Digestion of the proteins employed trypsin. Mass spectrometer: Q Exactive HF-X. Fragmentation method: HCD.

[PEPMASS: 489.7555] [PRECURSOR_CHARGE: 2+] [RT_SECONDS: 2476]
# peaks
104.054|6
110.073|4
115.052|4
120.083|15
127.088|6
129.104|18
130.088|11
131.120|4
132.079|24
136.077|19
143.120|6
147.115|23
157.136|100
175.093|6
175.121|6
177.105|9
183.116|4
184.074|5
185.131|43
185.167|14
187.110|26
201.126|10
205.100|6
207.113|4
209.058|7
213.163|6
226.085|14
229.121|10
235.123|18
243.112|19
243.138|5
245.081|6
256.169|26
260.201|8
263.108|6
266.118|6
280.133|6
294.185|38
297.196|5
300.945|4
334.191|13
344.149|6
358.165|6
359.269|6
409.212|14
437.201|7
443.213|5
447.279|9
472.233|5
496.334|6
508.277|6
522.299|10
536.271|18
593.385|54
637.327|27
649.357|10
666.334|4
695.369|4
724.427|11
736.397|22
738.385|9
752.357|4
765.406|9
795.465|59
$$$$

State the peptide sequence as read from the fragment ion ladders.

In neutral form, the 2+ precursor at m/z 489.7555 has a mass of 977.496 Da.

y ladder, read from the C-terminal end, beginning with water plus a proton (19.018):
y1 147.115: +128.097 = K
y2 294.185: +147.070 = F
y3 409.212: +115.027 = D
y4 522.299: +113.087 = L/I
y5 637.327: +115.028 = D
y6 736.397: +99.070 = V
From the last y ion to the whole peptide (MH+): 242.11 = possibly E + L/I, or N + Q

Reading, N- to C-terminus: [242.11]VDLDFK (unresolved stretches are given as masses). L is written for L/I.

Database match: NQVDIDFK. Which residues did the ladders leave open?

242.11 = NQ (calculated 242.102)
Whole peptide: calculated 977.482 Da, measured 977.496.

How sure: firm
Interpreted peaks: 147.115 y1, 294.185 y2, 409.212 y3, 522.299 y4, 637.327 y5, 736.397 y6, 243.112 b2, 129.104 y1-H2O, 130.088 y1-NH3, 226.085 b2-NH3, 344.149 int(DID), 120.083 immonium F